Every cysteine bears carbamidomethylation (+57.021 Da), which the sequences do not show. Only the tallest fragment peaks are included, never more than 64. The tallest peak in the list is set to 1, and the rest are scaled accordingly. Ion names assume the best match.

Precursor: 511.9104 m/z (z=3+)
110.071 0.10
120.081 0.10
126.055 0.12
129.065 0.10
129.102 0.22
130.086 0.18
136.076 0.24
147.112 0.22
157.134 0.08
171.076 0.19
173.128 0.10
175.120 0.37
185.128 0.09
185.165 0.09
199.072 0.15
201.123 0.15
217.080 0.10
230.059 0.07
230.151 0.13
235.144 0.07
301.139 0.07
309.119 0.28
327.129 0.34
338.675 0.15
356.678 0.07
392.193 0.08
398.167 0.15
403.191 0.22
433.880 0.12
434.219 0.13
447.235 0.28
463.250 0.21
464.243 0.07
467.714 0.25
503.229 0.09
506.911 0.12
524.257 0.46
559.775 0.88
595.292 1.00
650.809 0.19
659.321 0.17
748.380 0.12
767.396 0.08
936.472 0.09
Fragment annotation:
* 157.134 = internal-AL-CO
* 175.120 = y1
* 185.128 = internal-AL
* 199.072 = b2-H2O
* 217.080 = b2
* 327.129 = b3-H2O
* 338.675 = y5++
* 398.167 = b4-H2O
* 403.191 = y6++
* 467.714 = y7++
* 524.257 = y8++
* 559.775 = y9++
* 595.292 = y10++
* 650.809 = y11-NH3++
* 659.321 = y11++
Sequence: ESQAALEERESER (0.99)
PTMs: none | Calculated monoisotopic mass: 1532.7067 Da | Mass error: +1.8 ppm | Matched intensity: 54% | Bond coverage: 8 of 12 | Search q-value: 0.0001 | Protein: Protein O-GlcNAcase (Oga, Q9EQQ9) | Position in protein: 5-17 | Species: Mus musculus | Residues the ladder does not order: E1-S2, R9-E12

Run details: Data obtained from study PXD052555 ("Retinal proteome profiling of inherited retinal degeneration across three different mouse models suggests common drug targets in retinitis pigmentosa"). The sample was obtained from Mus musculus. Conditions of this sample: material: retina; genotype: Pde6b rd10 homozygous; health: retinitis pigmentosa model; time: postnatal day 38; setting: dark rearing to postnatal day 28, then cyclic light rearing for 9 days; sex: male. The peptides result from digestion with trypsin. Data were collected with HCD fragmentation on Q Exactive.